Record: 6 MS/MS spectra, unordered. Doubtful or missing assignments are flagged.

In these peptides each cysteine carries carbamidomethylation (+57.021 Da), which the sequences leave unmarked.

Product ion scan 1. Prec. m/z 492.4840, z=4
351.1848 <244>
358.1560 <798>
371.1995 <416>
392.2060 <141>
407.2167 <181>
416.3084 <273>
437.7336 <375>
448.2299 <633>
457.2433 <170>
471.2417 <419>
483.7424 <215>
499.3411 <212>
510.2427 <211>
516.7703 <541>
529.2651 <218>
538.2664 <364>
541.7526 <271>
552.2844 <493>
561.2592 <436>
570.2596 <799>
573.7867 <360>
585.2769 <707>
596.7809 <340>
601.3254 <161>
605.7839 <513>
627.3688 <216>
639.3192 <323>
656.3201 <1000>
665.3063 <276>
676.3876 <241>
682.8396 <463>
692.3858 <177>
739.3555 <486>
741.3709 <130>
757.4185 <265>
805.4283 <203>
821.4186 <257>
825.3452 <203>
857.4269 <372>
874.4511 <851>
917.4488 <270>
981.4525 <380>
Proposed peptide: GHYLNATAGTCEEM[+15.9949]IKR
Est. probability: 50%
Could also be: GHYLNATAGTCEEM[+15.9949]LKR - 50%
Peak labels (best match):
351.1848 <244> = n/a
358.1560 <798> = b3
371.1995 <416> = n/a
392.2060 <141> = n/a
407.2167 <181> = n/a
416.3084 <273> = n/a
437.7336 <375> = n/a
448.2299 <633> = n/a
457.2433 <170> = n/a
471.2417 <419> = b4
483.7424 <215> = n/a
499.3411 <212> = n/a
510.2427 <211> = n/a
516.7703 <541> = n/a
529.2651 <218> = n/a
538.2664 <364> = y9-CH4SO++
541.7526 <271> = y8++
552.2844 <493> = n/a
561.2592 <436> = y9-H2O++
570.2596 <799> = y9++
573.7867 <360> = y10-CH4SO++
585.2769 <707> = b5
596.7809 <340> = y10-H2O++
601.3254 <161> = n/a
605.7839 <513> = y10++
627.3688 <216> = n/a
639.3192 <323> = n/a
656.3201 <1000> = b6
665.3063 <276> = n/a
676.3876 <241> = n/a
682.8396 <463> = n/a
692.3858 <177> = y5
739.3555 <486> = b7-H2O
741.3709 <130> = n/a
757.4185 <265> = y6-CH4SO
805.4283 <203> = n/a
821.4186 <257> = y6
825.3452 <203> = n/a
857.4269 <372> = n/a
874.4511 <851> = n/a
917.4488 <270> = y7-CH4SO
981.4525 <380> = y7

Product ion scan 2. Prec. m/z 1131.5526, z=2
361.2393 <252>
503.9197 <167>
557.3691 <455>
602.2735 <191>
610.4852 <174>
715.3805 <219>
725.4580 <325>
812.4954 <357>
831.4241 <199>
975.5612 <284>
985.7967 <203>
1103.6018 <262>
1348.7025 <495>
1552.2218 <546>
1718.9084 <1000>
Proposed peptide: VGDGDTGPNTGGMGAYSPAPVLTK
Est. probability: 90%
Peak labels:
361.2393 <252> = y3
503.9197 <167> = n/a
557.3691 <455> = y5
602.2735 <191> = n/a
610.4852 <174> = n/a
715.3805 <219> = n/a
725.4580 <325> = y7
812.4954 <357> = y8
831.4241 <199> = n/a
975.5612 <284> = y9
985.7967 <203> = n/a
1103.6018 <262> = y11
1348.7025 <495> = y14
1552.2218 <546> = n/a
1718.9084 <1000> = n/a

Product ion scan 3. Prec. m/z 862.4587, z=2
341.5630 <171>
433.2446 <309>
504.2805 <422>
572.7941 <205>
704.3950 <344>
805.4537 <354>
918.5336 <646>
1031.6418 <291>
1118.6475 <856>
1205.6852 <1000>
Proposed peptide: GWFQSSLLTSIATQGK
Est. probability: 90%
Peak labels:
341.5630 <171> = n/a
433.2446 <309> = y4
504.2805 <422> = y5
572.7941 <205> = n/a
704.3950 <344> = y7
805.4537 <354> = y8
918.5336 <646> = y9
1031.6418 <291> = n/a
1118.6475 <856> = y11
1205.6852 <1000> = y12

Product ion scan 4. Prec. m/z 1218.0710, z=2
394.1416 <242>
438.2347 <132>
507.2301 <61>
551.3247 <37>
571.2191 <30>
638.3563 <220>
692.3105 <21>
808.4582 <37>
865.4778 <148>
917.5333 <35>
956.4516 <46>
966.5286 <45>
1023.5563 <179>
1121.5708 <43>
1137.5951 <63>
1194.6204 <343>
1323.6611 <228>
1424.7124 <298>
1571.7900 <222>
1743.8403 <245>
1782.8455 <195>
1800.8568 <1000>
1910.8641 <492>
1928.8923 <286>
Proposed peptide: DFMIQGGDFTEGNGTGGISIYGAK
Est. probability: 99%
Peak labels:
394.1416 <242> = b3
438.2347 <132> = y4
507.2301 <61> = b4
551.3247 <37> = y5
571.2191 <30> = n/a
638.3563 <220> = y6
692.3105 <21> = b6
808.4582 <37> = y8
865.4778 <148> = y9
917.5333 <35> = n/a
956.4516 <46> = y20-NH3++
966.5286 <45> = y10
1023.5563 <179> = y11
1121.5708 <43> = n/a
1137.5951 <63> = y12
1194.6204 <343> = y13
1323.6611 <228> = y14
1424.7124 <298> = y15
1571.7900 <222> = y16
1743.8403 <245> = y18
1782.8455 <195> = y19-H2O
1800.8568 <1000> = y19
1910.8641 <492> = y20-H2O
1928.8923 <286> = y20

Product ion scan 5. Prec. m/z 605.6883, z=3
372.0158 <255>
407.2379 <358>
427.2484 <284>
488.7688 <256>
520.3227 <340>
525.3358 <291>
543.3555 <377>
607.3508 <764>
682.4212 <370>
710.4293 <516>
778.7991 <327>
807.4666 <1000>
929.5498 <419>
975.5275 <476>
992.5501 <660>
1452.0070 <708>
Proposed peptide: VAILGAAGGIGQSLSLLM[+15.9949]K
Est. probability: 90%
Peak labels:
372.0158 <255> = n/a
407.2379 <358> = y3
427.2484 <284> = n/a
488.7688 <256> = n/a
520.3227 <340> = y4
525.3358 <291> = b6
543.3555 <377> = y5-CH4SO
607.3508 <764> = y5
682.4212 <370> = n/a
710.4293 <516> = b9
778.7991 <327> = n/a
807.4666 <1000> = y7
929.5498 <419> = n/a
975.5275 <476> = y9-NH3
992.5501 <660> = y9
1452.0070 <708> = n/a

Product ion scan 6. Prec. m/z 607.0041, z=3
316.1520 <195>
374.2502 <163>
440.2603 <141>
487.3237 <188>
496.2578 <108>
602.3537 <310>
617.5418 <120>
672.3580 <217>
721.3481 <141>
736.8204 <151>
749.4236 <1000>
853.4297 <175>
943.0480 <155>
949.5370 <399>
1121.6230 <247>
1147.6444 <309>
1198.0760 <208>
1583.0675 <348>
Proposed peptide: VTGVSIDPTSLFDIQVK
Est. probability: 90%
Peak labels:
316.1520 <195> = int(SID)
374.2502 <163> = n/a
440.2603 <141> = n/a
487.3237 <188> = y4
496.2578 <108> = n/a
602.3537 <310> = y5
617.5418 <120> = n/a
672.3580 <217> = b7
721.3481 <141> = n/a
736.8204 <151> = n/a
749.4236 <1000> = y6
853.4297 <175> = n/a
943.0480 <155> = n/a
949.5370 <399> = y8
1121.6230 <247> = n/a
1147.6444 <309> = y10
1198.0760 <208> = n/a
1583.0675 <348> = n/a

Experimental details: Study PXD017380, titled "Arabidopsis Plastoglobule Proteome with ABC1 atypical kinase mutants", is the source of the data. Organism(s): Arabidopsis thaliana. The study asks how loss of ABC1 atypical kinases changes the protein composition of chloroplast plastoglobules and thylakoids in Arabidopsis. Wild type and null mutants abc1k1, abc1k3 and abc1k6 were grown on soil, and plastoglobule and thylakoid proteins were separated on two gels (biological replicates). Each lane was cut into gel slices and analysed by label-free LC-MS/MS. The digest was prepared with trypsin. Acquisition instrument: Q Exactive.